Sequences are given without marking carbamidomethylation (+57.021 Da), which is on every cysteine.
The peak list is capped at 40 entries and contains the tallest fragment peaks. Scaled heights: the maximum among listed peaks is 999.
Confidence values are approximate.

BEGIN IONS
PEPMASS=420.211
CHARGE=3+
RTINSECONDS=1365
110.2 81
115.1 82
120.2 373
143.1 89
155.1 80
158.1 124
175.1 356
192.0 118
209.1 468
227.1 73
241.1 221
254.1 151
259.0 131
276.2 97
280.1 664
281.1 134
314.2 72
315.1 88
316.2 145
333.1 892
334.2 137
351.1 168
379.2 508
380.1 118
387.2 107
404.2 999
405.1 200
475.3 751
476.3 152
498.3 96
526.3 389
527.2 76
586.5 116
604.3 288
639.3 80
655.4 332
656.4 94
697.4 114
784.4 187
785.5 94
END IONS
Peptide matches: {"AHAVFEEAAGTR": "99%"}
Modifications: none | Molecular formula: C54H83N17O18 | Matched intensity: 81% | Bonds covered: 10 of 11 | From protein: Universal stress protein (KEC54_19240, A0AAX3WF04) | Protein positions: 73-84 | Residues whose order the peaks leave open: A1-H2
Interpreted peaks: H immonium = 110.2, F immonium = 120.2, y1-NH3 = 158.1, y1 = 175.1, b2 = 209.1, y2 = 276.2, b3 = 280.1, y3-H2O = 315.1, y3-NH3 = 316.2, y3 = 333.1, b4 = 379.2, b4 isotope = 380.1, y4-NH3 = 387.2, y4 = 404.2, y4 isotope = 405.1, y5 = 475.3, y5 isotope = 476.3, a5 = 498.3, b5 = 526.3, b5 isotope = 527.2, y6 = 604.3, b6 = 655.4, b6 isotope = 656.4, b7 = 784.4, b7 isotope = 785.5

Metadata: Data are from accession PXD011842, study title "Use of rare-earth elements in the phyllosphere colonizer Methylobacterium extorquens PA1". In terms of species, the sample is from Methylorubrum extorquens PA1. Conditions of this sample: strain: PA1; material: bacterial cells. The enzyme used for digestion was trypsin. Mass spectrometer Orbitrap Fusion, fragmentation HCD. Fragments were measured at unit resolution, so match them within 0.5 m/z.